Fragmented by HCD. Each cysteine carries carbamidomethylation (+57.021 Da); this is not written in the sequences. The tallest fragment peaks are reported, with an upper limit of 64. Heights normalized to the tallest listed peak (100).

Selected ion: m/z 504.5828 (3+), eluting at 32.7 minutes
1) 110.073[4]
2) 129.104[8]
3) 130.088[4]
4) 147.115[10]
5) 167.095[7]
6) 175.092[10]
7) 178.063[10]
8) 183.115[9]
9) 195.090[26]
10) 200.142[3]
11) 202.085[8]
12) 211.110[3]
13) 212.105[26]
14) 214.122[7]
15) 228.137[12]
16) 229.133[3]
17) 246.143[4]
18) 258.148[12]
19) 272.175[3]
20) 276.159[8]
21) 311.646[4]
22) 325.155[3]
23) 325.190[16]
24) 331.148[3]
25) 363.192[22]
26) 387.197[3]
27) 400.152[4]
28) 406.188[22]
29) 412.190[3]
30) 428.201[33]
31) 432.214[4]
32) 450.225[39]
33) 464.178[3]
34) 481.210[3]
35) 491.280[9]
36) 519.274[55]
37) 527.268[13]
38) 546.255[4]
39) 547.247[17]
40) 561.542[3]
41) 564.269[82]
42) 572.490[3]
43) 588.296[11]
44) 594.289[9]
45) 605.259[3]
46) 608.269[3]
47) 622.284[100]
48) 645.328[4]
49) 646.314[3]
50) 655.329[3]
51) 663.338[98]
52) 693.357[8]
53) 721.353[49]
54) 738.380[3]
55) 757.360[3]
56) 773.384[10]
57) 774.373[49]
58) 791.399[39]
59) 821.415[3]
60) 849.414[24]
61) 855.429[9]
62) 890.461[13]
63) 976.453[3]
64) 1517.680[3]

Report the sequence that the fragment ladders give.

Precursor at m/z 504.5828 and 3+, hence neutral mass 1510.727 Da.

Take water plus a proton (19.018) as the start and read the y series from the C-terminus:
y1 147.115: +128.097 = K
y2 276.159: +129.044 = E
y3 363.192: +87.033 = S
y4 450.225: +87.033 = S
y5 564.269: +114.044 = N
y6 663.338: +99.069 = V
y7 791.399: +128.061 = Q
y8 890.461: +99.062 = V
Beyond the last y ion, up to the whole peptide (MH+): 621.27 = an unresolved gap

The b ions, taken from the N-terminus, build up from a proton (1.007):
b? 622.284: +621.277 = an unresolved gap
b? 721.353: +99.069 = V
b? 849.414: +128.061 = Q

That gives [621.277 Da]VQVNSSEK; these steps do not settle the rest.

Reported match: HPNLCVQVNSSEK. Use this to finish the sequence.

HPNLC[+57.0215] weighs 621.269, for the gap of 621.277.
Calculated mass 1510.720 Da; observed 1510.727 Da.

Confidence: high, 99%
Identified fragments: 622.28 (b5), 663.34 (y6), 564.27 (y5), 774.37 (y7-NH3), 721.35 (b6), 791.40 (y7), 450.23 (y4), 212.11 (int(PN)), 849.41 (b7), 363.19 (y3), 547.25 (y5-NH3), 325.19 (int(PNL)), 890.46 (y8), 228.14 (int(NL)), 258.15 (y2-H2O), 773.38 (y7-H2O), 147.12 (y1), 594.29 (a5), 693.36 (a6), 276.16 (y2), 129.10 (y1-H2O), 202.09 (int(NS)), 214.12 (int(VN)), 432.21 (y4-H2O), 130.09 (y1-NH3), 110.07 (immonium H), 645.33 (y6-H2O), 546.26 (y5-H2O), 311.65 (b5++), 387.20 (y7-H2O++), 646.31 (y6-NH3), 605.26 (b5-NH3), 821.42 (a7), 200.14 (int(NL-CO))